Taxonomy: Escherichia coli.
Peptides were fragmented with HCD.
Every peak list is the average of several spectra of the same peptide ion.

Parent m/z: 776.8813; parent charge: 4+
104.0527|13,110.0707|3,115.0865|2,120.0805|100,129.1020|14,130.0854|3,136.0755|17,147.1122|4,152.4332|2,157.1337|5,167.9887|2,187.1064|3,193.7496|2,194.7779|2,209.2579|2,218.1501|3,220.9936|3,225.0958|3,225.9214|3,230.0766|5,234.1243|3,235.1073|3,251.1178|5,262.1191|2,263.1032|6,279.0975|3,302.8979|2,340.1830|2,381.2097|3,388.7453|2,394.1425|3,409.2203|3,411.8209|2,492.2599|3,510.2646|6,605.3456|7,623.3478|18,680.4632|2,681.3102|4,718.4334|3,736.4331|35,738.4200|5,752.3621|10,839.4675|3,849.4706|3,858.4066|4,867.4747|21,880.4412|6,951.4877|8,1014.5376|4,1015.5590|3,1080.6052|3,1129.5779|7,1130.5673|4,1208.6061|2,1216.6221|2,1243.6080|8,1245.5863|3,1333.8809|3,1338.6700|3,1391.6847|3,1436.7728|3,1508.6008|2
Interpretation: ALSHTLLMFDNFYDVEEKAKAGNEYAK (prob. 0.99)
Mods: none; Bond coverage: 17 of 26; Species: Escherichia coli; Residues whose order the peaks leave open: A1-H4, F12-D14, V15-E16, E17-K18, G22-E24
Fragment ions:
120.0805,imm(F)
736.4331,b7
867.4747,b8
623.3478,b6
136.0755,imm(Y)
129.1020,y1-H2O
104.0527,imm(M)
752.3621,y7
951.4877,y9
1243.6080,b11
605.3456,b6-H2O
1129.5779,b10
510.2646,b5
880.4412,y8
263.1032,int. FD
230.0766,int. DN
157.1337,a2
1014.5376,b9
1130.5673,b10 M+1
147.1122,y1
681.3102,y6
234.1243,int. NF-CO
130.0854,y1-NH3
110.0707,imm(H)
394.1425,int. MFD
279.0975,int. YD
839.4675,a8
225.0958,int. SH
218.1501,y2
381.2097,y3
718.4334,b7-H2O
235.1073,int. YA
1436.7728,y13
409.2203,b4
492.2599,b5-H2O
849.4706,b8-H2O
1208.6061,y11
262.1191,int. NF